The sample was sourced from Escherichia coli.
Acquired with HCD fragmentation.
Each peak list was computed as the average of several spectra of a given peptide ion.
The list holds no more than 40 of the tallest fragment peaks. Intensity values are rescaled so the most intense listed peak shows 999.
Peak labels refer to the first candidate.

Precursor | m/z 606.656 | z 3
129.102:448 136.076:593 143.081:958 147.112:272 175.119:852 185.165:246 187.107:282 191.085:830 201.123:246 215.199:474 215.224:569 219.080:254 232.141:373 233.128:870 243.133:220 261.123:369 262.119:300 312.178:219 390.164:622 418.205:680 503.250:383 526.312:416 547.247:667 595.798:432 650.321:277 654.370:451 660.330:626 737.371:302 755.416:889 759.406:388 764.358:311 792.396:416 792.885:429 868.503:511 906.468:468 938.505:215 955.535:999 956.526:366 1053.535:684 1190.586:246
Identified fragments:
955.535 → y8+
755.416 → y6+
233.128 → a2+
175.119 → y1+
390.164 → b3+
136.076 → Y immonium
868.503 → y7+
654.370 → y5+
526.312 → y4+
503.250 → b4+
261.123 → b2+
956.526 → y8+ iso1
764.358 → b6+
262.119 → internal FN
187.107 → internal VS
650.321 → b5+
201.123 → internal SL
243.133 → internal EI
312.178 → y2+
938.505 → y8-NH3+
First choice: PYEIFNVSLTQTLHR (very strong, 99%)
Mods: none | Share of listed intensity explained: 49% | From protein: Protein translocase subunit SecF (secF, P0AG93) | Position in protein: 233-247